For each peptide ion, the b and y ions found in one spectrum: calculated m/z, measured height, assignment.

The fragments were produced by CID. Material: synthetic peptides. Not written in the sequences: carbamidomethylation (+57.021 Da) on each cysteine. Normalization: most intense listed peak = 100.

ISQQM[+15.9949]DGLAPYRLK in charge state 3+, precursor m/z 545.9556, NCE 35
[201.123, 5] "b2"
[260.197, 1] "y2"
[290.184, 1] "y4++"
[329.182, 1] "b3"
[338.711, 20] "y5++"
[374.229, 12] "y6++"
[416.298, 1] "y3"
[457.241, 3] "b4"
[459.282, 12] "y8++"
[516.795, 5] "y9++"
[579.361, 2] "y4"
[590.313, 10] "y10++"
[604.276, 1] "b5"
[654.342, 26] "y11++"
[676.414, 31] "y5"
[688.835, 2] "b12++"
[718.372, 57] "y12++"
[719.303, 19] "b6"
[745.377, 6] "b13++"
[747.451, 5] "y6"
[761.888, 100] "y13++"
[776.324, 11] "b7"
[860.535, 1] "y7"
[889.408, 8] "b8"
[917.557, 2] "y8"
[960.445, 3] "b9"
[1032.584, 1] "y9"
[1057.498, 1] "b10"
[1220.562, 1] "b11"

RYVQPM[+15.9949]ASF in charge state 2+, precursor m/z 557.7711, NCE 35
[166.086, 4] "y1"
[253.118, 13] "y2"
[274.153, 1] "b4++"
[320.172, 1] "b2"
[322.679, 1] "b5++"
[324.155, 3] "y3"
[396.197, 5] "b6++"
[419.240, 13] "b3"
[431.716, 11] "b7++"
[471.191, 1] "y4"
[475.232, 100] "b8++"
[547.299, 68] "b4"
[568.244, 63] "y5"
[644.352, 1] "b5"
[696.302, 10] "y6"
[791.387, 10] "b6"
[795.371, 1] "y7"
[862.424, 22] "b7"
[949.456, 13] "b8"
[958.434, 1] "y8"

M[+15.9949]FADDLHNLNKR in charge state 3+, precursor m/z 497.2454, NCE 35
[175.119, 4] "y1"
[209.132, 1] "y3++"
[295.111, 11] "b2"
[303.214, 1] "y2"
[322.696, 1] "y5++"
[366.148, 6] "b3"
[391.225, 4] "y6++"
[417.257, 1] "y3"
[423.676, 3] "b7++"
[447.767, 30] "y7++"
[481.175, 2] "b4"
[505.281, 5] "y8++"
[530.341, 2] "y4"
[537.240, 1] "b9++"
[562.794, 27] "y9++"
[594.261, 1] "b10++"
[596.202, 8] "b5"
[598.313, 100] "y10++"
[644.384, 4] "y5"
[658.309, 1] "b11++"
[671.847, 22] "y11++"
[709.286, 1] "b6"
[781.443, 1] "y6"
[846.345, 1] "b7"
[894.527, 1] "y7"
[960.388, 1] "b8"
[1073.472, 1] "b9"
[1124.581, 1] "y9"
[1187.515, 1] "b10"

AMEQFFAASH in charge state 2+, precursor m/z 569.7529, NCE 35
[203.085, 18] "b2"
[243.109, 31] "y2"
[314.146, 44] "y3"
[332.127, 30] "b3"
[340.164, 13] "y6++"
[385.183, 65] "y4"
[404.193, 2] "y7++"
[460.186, 43] "b4"
[468.714, 34] "y8++"
[532.251, 100] "y5"
[534.234, 37] "y9++"
[607.254, 45] "b5"
[679.320, 98] "y6"
[754.323, 32] "b6"
[807.378, 59] "y7"
[825.360, 31] "b7"
[896.397, 18] "b8"
[936.421, 83] "y8"
[983.429, 15] "b9"
[1067.462, 1] "y9"

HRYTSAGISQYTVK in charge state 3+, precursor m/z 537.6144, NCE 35
[174.118, 1] "y3++"
[229.119, 1] "b3++"
[246.181, 2] "y2"
[294.167, 3] "b2"
[319.679, 1] "y5++"
[323.159, 5] "b5++"
[347.229, 4] "y3"
[358.677, 14] "b6++"
[363.195, 7] "y6++"
[387.188, 34] "b7++"
[419.737, 3] "y7++"
[443.730, 40] "b8++"
[448.248, 4] "y8++"
[457.231, 2] "b3"
[483.766, 2] "y9++"
[487.246, 17] "b9++"
[510.292, 18] "y4"
[551.275, 6] "b10++"
[558.278, 2] "b4"
[632.807, 3] "b11++"
[638.351, 12] "y5"
[645.310, 5] "b5"
[659.338, 1] "y12++"
[683.331, 9] "b12++"
[716.347, 15] "b6"
[725.383, 100] "y6"
[732.865, 9] "b13++"
[737.388, 2] "y13++"
[773.369, 32] "b7"
[838.467, 6] "y7"
[886.453, 11] "b8"
[895.488, 14] "y8"
[966.525, 2] "y9"
[973.485, 1] "b9"
[1053.557, 1] "y10"
[1317.668, 1] "y12"

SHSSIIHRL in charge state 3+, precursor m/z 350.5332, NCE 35
[113.053, 1] "b2++"
[132.102, 1] "y1"
[144.605, 1] "y2++"
[156.569, 1] "b3++"
[200.085, 2] "b4++"
[213.135, 23] "y3++"
[225.098, 34] "b2"
[256.627, 1] "b5++"
[269.677, 29] "y4++"
[288.203, 13] "y2"
[312.130, 3] "b3"
[313.169, 25] "b6++"
[326.219, 6] "y5++"
[369.735, 5] "y6++"
[381.698, 3] "b7++"
[399.162, 6] "b4"
[413.251, 87] "y7++"
[425.262, 100] "y3"
[459.749, 7] "b8++"
[481.780, 4] "y8++"
[512.246, 30] "b5"
[538.346, 23] "y4"
[625.330, 3] "b6"
[651.430, 1] "y5"
[738.462, 1] "y6"
[762.389, 1] "b7"
[825.494, 1] "y7"

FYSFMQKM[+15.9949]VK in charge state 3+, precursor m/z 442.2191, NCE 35
[147.113, 1] "y1"
[197.112, 1] "y3++"
[246.181, 1] "y2"
[261.159, 1] "y4++"
[311.139, 10] "b2"
[325.189, 1] "y5++"
[390.709, 2] "y6++"
[393.217, 1] "y3"
[398.171, 1] "b3"
[464.243, 3] "y7++"
[466.720, 1] "b7++"
[507.759, 100] "y8++"
[521.312, 1] "y4"
[540.238, 1] "b8++"
[545.239, 1] "b4"
[589.291, 33] "y9++"
[589.772, 28] "b9++"
[649.370, 1] "y5"
[676.280, 1] "b5"
[780.411, 1] "y6"
[804.339, 1] "b6"
[927.479, 1] "y7"
[932.433, 1] "b7"
[1079.469, 1] "b8"

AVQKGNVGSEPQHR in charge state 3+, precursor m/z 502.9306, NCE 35
[171.113, 13] "b2"
[175.119, 8] "y1"
[214.137, 3] "b4++"
[220.622, 1] "y3++"
[242.648, 2] "b5++"
[269.148, 40] "y4++"
[299.171, 6] "b3"
[299.669, 6] "b6++"
[312.178, 7] "y2"
[333.670, 12] "y5++"
[349.203, 3] "b7++"
[377.186, 8] "y6++"
[377.714, 8] "b8++"
[405.696, 8] "y7++"
[455.230, 16] "y8++"
[484.288, 25] "b5"
[512.252, 6] "y9++"
[534.278, 6] "b11++"
[537.289, 100] "y4"
[540.763, 28] "y10++"
[598.307, 12] "b12++"
[598.331, 12] "b6"
[604.810, 23] "y11++"
[666.332, 44] "y5"
[668.839, 57] "y12++"
[697.399, 9] "b7"
[718.374, 5] "y13++"
[753.364, 10] "y6"
[754.421, 13] "b8"
[810.385, 12] "y7"
[841.453, 11] "b9"
[970.495, 10] "b10"
[1023.497, 2] "y9"
[1080.518, 1] "y10"